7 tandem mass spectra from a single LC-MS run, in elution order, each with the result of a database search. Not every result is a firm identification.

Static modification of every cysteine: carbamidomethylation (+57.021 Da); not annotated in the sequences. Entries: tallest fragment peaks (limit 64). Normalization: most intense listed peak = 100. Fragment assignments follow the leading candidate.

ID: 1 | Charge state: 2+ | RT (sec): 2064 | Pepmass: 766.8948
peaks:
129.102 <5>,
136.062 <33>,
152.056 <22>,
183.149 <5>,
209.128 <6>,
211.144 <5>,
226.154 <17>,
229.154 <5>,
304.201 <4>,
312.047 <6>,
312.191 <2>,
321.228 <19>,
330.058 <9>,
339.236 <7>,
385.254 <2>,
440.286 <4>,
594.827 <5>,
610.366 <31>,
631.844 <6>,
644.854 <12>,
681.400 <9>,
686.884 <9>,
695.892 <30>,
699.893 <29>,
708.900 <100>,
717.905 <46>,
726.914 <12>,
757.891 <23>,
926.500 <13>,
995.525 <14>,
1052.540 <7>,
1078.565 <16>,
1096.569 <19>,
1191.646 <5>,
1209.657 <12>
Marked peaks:
y2 229.154
y3 385.254
y5 610.366
y6 681.400
y9 926.500
b2 226.154
b3 339.236
b4 440.286
y2-18 211.144
y10-98 995.525
y11-98 1096.569
y12-98 1209.657
b2-17 209.128
b3-18 321.228
parent-98^2 717.905
parent-18^2 757.891
int(PLT) 312.191
Top hit: KPLTS[Phospho]SSAAPQRPI
Conf.: strong, 90%
Lower-ranked matches: none
Modifications: phosphorylation on S5; Intensity explained: 43%; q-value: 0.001; From protein: Microtubule-associated protein RP/EB family member 1 (MAPRE1, Q15691); Position in protein: 151-164; Protein's organism: Homo sapiens; Order taken from the database: K1-P2, S6-A8, P10-Q11, P13-I14

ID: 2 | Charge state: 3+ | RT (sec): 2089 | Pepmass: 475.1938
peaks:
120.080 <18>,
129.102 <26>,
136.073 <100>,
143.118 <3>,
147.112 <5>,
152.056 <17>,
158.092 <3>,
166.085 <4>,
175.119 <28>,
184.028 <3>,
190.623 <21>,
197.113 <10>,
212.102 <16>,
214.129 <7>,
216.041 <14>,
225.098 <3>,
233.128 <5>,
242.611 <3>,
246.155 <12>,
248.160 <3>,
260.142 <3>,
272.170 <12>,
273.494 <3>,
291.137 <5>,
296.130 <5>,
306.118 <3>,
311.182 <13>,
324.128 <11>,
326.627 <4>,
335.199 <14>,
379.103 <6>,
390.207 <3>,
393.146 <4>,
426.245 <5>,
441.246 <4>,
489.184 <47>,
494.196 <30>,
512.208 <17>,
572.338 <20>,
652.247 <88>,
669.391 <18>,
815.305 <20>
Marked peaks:
y1 175.119
y2 246.155
y3 489.184
y4 652.247
y4^2 326.627
y5 815.305
b3 324.128
b5 512.208
y1-17 158.092
b3-18 306.118
b4-18 393.146
b5-18 494.196
int(HS) 225.098
imm(Y) 136.073
imm(Y(ph)) 216.041
Top hit: DAHSTPYYY[Phospho]AR
Conf.: very strong, 98%
Lower-ranked matches: none
Modifications: phosphorylation on Y9; Intensity explained: 60%; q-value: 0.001; From protein: Gamma-tubulin complex component 3 (TUBGCP3, Q96CW5); Position in protein: 125-135; Protein's organism: Homo sapiens; Order taken from the database: D1-H3, S4-T5

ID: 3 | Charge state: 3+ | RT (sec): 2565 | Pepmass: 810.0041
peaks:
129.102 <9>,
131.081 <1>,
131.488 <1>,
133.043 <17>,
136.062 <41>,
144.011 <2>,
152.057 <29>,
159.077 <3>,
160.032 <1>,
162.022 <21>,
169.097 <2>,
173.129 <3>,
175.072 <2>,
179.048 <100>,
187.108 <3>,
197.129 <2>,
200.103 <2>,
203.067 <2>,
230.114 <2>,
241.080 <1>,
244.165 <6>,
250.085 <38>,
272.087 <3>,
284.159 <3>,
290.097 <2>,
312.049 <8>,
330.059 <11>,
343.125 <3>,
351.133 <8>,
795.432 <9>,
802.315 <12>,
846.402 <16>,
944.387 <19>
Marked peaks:
y1 179.048
y2 250.085
y3 351.133
b7 802.315
b9 944.387
b2-17 169.097
b9-98 846.402
int(AS-28) 131.081
int(AS) 159.077
int(SS) 175.072
int(VS) 187.108
int(QA) 200.103
int(SD) 203.067
int(TQ) 230.114
int(SSD-18) 272.087
int(SSD) 290.097
imm(C(cam)) 133.043
Top hit: KGGS[Phospho]YTQAASSDSAQGSDVSLTAC
Conf.: very weak, 35%
Lower-ranked matches: KGGSY[Phospho]TQAASSDSAQGSDVSLTAC [very weak, 10%]; KGGSYT[Phospho]QAASSDSAQGSDVSLTAC [very weak, 10%]
The site of the modification is ambiguous.

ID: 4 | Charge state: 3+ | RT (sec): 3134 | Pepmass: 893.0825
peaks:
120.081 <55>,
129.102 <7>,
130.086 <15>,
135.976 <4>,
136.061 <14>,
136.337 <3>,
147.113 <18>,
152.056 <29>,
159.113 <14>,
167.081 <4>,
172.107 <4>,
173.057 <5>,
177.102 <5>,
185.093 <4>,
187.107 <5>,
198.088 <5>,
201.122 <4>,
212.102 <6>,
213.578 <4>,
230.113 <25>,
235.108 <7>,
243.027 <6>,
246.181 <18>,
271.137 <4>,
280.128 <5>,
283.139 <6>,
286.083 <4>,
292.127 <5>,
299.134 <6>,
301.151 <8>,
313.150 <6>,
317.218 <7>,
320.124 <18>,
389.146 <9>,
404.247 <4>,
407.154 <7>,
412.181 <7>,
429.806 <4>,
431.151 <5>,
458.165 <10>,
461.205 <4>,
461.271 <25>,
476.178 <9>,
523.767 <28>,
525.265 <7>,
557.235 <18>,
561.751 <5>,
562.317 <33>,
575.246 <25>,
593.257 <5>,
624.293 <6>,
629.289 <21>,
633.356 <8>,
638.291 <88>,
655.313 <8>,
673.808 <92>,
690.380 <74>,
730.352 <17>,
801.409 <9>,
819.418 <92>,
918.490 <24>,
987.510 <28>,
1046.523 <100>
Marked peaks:
y1 147.113
y2 246.181
y3 317.218
y3^2 159.113
y4 404.247
y5 461.271
y6 562.317
y7 633.356
y8 690.380
y9 819.418
y10 918.490
b2 173.057
b3 320.124
y1-18 129.102
y1-17 130.086
y9-18 801.409
y11-18 987.510
b4-98 389.146
b5-98 476.178
b6-98 575.246
a3 292.127
int(SV) 187.107
int(TQ-18) 212.102
int(TQ) 230.113
int(QAT-18) 283.139
int(QAT) 301.151
imm(F) 120.081
Top hit: N[Deamidated]GFS[Phospho]SVQATQLQTTQSVEGATGSAVK
Conf.: strong, 90%
Lower-ranked matches: none
Modifications: deamidation on N1 and phosphorylation on S4; Intensity explained: 50%; From protein: Ubiquitin-associated protein 2-like (UBAP2L, Q14157); Position in protein: 619-644; Protein's organism: Homo sapiens; Order taken from the database: N1-G2, S4-S16

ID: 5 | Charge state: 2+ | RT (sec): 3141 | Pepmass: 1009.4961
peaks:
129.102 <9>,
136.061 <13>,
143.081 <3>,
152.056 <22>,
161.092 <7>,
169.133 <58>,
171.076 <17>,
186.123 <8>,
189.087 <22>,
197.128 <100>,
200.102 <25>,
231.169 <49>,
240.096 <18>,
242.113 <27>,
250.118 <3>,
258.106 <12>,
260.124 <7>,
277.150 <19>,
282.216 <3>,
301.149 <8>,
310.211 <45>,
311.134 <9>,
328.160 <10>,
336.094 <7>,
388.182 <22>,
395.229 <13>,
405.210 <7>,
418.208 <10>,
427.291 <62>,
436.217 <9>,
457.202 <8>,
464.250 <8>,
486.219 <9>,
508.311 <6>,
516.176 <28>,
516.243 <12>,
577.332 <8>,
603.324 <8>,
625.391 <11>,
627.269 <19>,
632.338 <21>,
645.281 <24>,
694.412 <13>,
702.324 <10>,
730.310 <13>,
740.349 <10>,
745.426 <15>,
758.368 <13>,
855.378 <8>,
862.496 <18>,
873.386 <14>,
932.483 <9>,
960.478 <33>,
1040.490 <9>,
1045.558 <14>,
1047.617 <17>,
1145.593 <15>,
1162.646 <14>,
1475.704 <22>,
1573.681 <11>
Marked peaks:
y2 231.169
y4 427.291
y6 625.391
y9 960.478
y11 1145.593
b2 189.087
b3 260.124
b4 388.182
b5 516.243
b6 645.281
b7 758.368
b8 873.386
y7-98 694.412
y9-98 862.496
y11-98 1047.617
y12-98 1162.646
b2-18 171.076
b3-18 242.113
b6-18 627.269
b7-18 740.349
b8-18 855.378
b10-18 1040.490
b15-18 1573.681
a2 161.092
int(PV-28) 169.133
int(GK) 186.123
int(PV) 197.128
int(AQ) 200.102
int(QE-18) 240.096
int(QE) 258.106
int(TAQ) 301.149
int(PVI) 310.211
int(AQQ) 328.160
int(PAS[Phospho]) 336.094
int(PTPV) 395.229
int(AQQE) 457.202
int(QELD) 486.219
int(PTPVI) 508.311
Top hit: STAQQELDGKPAS[Phospho]PTPVIV
Conf.: very strong, 99%
Lower-ranked matches: none
Modifications: phosphorylation on S13; Intensity explained: 75%; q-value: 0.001; From protein: Coatomer subunit beta' (COPB2, P35606); Position in protein: 847-865; Protein's organism: Homo sapiens; Order taken from the database: S1-T2, G9-K10, P11-S13, P14-T15, P16-V17, I18-V19

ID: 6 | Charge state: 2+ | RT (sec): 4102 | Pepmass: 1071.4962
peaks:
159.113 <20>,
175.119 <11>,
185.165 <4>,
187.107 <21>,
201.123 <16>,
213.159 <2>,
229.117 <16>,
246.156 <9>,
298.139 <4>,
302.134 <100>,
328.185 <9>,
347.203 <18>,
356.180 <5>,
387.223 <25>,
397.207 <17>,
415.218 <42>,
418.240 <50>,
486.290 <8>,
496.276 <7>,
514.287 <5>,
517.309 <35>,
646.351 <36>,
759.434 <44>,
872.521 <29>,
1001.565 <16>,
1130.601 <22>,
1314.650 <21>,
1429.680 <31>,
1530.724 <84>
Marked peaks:
y1 175.119
y2 246.156
y3 347.203
y4 418.240
y5 517.309
y6 646.351
y7 759.434
y8 872.521
y9 1001.565
y10 1130.601
b2 187.107
b3 302.134
b4 415.218
b5 514.287
y12-98 1314.650
y13-98 1429.680
y14-98 1530.724
b4-18 397.207
b5-18 496.276
a2 159.113
a4 387.223
a5 486.290
int(LV-28) 185.165
int(VT) 201.123
int(LV) 213.159
int(DL) 229.117
int(VDL) 328.185
Top hit: SVDLVTDS[Phospho]DEEILEVATAR
Conf.: very strong, 99%
Lower-ranked matches: none
Modifications: phosphorylation on S8; Intensity explained: 99%; From protein: NFATC2-interacting protein (NFATC2IP, Q8NCF5); Position in protein: 47-65; Protein's organism: Homo sapiens; Order taken from the database: S1-V2, T6-D9

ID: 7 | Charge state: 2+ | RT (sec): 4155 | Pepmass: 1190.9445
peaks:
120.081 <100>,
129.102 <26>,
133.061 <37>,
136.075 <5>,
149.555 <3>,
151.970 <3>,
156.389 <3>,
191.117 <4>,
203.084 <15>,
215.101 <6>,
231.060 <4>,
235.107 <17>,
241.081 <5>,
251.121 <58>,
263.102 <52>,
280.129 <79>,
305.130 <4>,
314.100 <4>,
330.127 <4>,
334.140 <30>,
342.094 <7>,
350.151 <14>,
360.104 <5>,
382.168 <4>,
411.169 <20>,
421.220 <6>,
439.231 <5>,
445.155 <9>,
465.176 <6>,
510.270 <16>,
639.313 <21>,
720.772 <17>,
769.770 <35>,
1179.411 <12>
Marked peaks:
y1 133.061
y2 280.129
y3 411.169
b3 439.231
b4 510.270
b5 639.313
b12^2 769.770
y2-17 263.102
y4-17 465.176
b3-18 421.220
b12-98^2 720.772
int(AM) 203.084
int(DV) 215.101
int(DD) 231.060
int(DDV) 330.127
int(DFA) 334.140
int(EDD-18) 342.094
int(FAM) 350.151
int(EDD) 360.104
int(DDVD) 445.155
imm(F) 120.081
imm(Y) 136.075
Top hit: KYFAES[Phospho]DEEEDDVDFAMFN
Conf.: strong, 90%
Lower-ranked matches: none
Modifications: phosphorylation on S6; Intensity explained: 77%; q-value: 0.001; From protein: DNA topoisomerase 2-beta (TOP2B, Q02880); Position in protein: 1608-1626; Protein's organism: Homo sapiens; Order taken from the database: K1-F3, S6-D12, V13-A16

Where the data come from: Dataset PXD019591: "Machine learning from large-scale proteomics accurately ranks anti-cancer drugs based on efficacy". The sample originates from Homo sapiens. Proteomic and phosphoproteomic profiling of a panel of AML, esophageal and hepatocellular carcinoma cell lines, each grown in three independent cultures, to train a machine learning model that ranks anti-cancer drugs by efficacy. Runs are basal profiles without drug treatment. Recorded for this sample: material: cancer cell line. Digestion of the proteins employed trypsin. For these measurements the instrument was Q Exactive Plus.